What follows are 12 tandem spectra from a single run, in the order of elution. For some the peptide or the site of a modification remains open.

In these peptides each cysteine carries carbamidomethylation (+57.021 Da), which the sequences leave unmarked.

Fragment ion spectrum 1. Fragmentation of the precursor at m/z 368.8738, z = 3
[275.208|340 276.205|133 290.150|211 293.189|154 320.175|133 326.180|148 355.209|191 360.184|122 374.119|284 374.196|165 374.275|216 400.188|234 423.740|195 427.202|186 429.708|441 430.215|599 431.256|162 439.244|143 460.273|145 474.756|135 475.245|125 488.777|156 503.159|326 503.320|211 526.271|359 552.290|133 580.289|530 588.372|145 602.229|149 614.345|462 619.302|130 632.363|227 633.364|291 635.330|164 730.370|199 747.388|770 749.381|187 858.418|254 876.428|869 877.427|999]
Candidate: unknown
Precursor neutral mass: 1103.600 Da
Seems to contain ions of: IIEDEEVKK, 3+, precursor 368.20. Ions: y2 275.208, y3 374.275, y4 503.320, y5 632.363, y6 747.388, y7 876.428

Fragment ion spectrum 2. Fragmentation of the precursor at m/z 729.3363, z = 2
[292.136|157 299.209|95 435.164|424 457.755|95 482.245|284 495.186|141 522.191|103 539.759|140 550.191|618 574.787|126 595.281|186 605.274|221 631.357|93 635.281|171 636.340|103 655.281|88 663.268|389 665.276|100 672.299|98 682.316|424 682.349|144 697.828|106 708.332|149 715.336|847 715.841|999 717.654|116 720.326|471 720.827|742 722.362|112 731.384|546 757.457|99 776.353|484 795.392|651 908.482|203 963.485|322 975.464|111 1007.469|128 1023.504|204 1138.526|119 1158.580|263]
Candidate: FTMDPDM[Oxidation]SASVIK
ID confidence: 90%
Precursor mass error: +0.2 ppm | Share of listed intensity explained: 21% | Bond coverage: 3 of 12 | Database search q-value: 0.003 | Precursor neutral mass: 1456.658 Da
Explained peaks:
| m/z | ion |
|---|---|
| 482.245 | y9 2+ |
| 495.186 | b4 |
| 539.759 | y10 2+ |
| 605.274 | y11 2+ |
| 720.326 | precursor-H2O 2+ |
| 720.827 | precursor-NH3 2+ |
| 963.485 | y9 |

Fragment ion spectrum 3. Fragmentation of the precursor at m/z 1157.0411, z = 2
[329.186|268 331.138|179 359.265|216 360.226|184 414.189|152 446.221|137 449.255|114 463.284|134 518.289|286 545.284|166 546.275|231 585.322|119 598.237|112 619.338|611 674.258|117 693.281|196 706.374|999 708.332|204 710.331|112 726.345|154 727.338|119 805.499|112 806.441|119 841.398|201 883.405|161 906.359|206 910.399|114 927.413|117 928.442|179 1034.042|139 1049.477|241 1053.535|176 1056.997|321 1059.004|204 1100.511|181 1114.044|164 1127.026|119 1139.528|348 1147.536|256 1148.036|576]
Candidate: none found
Precursor neutral mass: 2312.068 Da

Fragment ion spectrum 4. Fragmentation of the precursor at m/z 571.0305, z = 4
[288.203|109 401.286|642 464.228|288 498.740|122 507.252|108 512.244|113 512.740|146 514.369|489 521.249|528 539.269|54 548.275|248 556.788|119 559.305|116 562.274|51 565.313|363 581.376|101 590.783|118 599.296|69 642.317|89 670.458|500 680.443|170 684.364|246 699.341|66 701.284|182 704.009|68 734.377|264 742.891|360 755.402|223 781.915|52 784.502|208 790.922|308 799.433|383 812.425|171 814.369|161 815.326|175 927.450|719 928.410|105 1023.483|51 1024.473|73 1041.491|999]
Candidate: no confident match
Precursor neutral mass: 2280.093 Da
Seems to contain ions of: ILDRGEAGDNVGLLLR, 3+, precursor 570.98. Ions: y2 288.203, y3 401.286, y4 514.369, y6 670.458, b6 684.364, b7 755.402, y7 784.502, b8 812.425, b9 927.450, b10 1041.491

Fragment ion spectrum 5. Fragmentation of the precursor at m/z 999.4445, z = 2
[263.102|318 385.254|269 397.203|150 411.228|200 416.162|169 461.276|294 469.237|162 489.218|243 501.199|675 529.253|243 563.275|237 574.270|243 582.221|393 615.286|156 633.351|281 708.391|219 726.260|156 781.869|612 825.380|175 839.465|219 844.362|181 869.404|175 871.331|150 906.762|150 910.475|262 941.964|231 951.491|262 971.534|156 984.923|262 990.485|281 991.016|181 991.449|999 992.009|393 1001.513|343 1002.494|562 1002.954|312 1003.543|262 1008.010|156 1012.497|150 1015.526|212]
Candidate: unknown
Precursor neutral mass: 1996.874 Da

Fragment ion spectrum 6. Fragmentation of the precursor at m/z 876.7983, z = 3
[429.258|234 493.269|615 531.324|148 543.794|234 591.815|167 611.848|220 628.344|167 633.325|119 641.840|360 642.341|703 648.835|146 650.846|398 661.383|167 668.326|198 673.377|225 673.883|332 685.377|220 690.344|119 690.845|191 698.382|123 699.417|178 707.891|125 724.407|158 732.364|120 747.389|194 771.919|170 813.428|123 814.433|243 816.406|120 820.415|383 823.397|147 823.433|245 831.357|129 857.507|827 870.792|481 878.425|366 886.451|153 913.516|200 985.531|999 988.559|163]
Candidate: unidentified
Precursor neutral mass: 2627.373 Da

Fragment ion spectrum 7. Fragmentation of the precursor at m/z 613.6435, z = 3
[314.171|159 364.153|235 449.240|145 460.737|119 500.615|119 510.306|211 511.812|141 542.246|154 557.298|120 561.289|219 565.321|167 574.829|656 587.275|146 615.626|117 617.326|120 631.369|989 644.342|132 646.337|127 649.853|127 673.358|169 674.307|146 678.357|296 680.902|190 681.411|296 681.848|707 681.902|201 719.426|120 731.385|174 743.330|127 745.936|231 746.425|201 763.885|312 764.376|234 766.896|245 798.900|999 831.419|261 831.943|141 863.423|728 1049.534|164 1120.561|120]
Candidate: unassigned
Precursor neutral mass: 1837.909 Da

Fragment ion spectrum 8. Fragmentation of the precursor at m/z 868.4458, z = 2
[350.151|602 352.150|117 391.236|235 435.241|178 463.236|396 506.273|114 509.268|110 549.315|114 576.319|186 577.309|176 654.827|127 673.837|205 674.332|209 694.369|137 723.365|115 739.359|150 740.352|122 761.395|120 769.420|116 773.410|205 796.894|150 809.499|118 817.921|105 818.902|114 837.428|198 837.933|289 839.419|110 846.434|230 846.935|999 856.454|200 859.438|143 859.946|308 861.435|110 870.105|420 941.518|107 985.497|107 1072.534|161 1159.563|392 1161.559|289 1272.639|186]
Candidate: unknown
Precursor neutral mass: 1734.877 Da
Seems to contain ions of: AMFILSSESFLQAYK, 2+, precursor 867.94. Ions: b3 350.151, b4 463.236, y4 509.268, b5 576.319, y6 769.420, y7 856.454, y8 985.497, y9 1072.534, y10 1159.563, y11 1272.639

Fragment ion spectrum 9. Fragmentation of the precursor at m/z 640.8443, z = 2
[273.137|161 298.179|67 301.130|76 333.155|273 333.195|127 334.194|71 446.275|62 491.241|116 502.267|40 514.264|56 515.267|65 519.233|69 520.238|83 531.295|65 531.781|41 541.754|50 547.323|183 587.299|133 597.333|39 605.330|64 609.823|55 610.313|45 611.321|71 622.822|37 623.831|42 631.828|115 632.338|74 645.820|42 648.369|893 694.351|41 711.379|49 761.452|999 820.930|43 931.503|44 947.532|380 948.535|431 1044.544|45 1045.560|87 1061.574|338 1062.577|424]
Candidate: AFNWITTLWK via the M+1 peak
ID confidence: 90%
Share of listed intensity explained: 77% | Bond coverage: 7 of 9 | Precursor neutral mass: 1279.674 Da (M+1 peak)
Explained peaks:
| m/z | ion |
|---|---|
| 301.130 | int. NW |
| 333.155 | b3 |
| 333.195 | y2 |
| 446.275 | y3 |
| 491.241 | a4 |
| 502.267 | int. WITT |
| 519.233 | b4 |
| 520.238 | b4 M+1 |
| 531.295 | y8 2+ |
| 547.323 | y4 |
| 631.828 | precursor-NH3 2+ |
| 648.369 | y5 |
| 761.452 | y6 |
| 947.532 | y7 |
| 948.535 | y7 M+1 |
| 1044.544 | y8-NH3 |
| 1061.574 | y8 |
| 1062.577 | y8 M+1 |

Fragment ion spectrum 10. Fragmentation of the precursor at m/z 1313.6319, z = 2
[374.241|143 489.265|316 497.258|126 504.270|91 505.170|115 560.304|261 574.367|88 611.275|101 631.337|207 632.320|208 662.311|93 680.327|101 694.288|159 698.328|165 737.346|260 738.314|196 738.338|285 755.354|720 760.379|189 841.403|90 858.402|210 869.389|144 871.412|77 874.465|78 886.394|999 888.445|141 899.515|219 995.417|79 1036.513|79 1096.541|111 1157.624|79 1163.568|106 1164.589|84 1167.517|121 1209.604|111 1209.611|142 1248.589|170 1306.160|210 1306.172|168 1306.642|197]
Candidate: no reliable match
Precursor neutral mass: 2625.249 Da

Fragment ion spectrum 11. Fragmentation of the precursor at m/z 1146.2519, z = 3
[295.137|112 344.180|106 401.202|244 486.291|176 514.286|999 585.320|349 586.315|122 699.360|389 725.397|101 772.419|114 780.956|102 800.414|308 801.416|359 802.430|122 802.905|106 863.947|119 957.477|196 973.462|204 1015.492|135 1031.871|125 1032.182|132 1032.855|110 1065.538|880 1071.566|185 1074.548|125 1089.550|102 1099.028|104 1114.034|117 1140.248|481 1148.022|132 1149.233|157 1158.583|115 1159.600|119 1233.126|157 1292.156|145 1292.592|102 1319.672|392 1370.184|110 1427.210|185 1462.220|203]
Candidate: no peptide assigned
Precursor neutral mass: 3435.734 Da

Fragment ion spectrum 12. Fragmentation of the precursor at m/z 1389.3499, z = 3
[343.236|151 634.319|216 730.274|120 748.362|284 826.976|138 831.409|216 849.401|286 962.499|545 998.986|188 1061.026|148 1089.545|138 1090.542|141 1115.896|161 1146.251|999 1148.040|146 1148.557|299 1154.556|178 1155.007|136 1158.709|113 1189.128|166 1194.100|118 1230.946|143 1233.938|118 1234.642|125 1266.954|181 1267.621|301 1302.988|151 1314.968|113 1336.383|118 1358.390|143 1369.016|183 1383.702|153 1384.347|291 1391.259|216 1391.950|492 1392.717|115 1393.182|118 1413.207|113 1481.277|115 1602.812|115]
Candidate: not identified
Precursor neutral mass: 4165.028 Da

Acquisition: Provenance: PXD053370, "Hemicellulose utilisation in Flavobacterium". Origin (species): Flavobacterium sp. F52. Sample details: material: whole cells; medium: minimal A medium with glucose. The digestion used trypsin. Acquisition instrument: Orbitrap Fusion.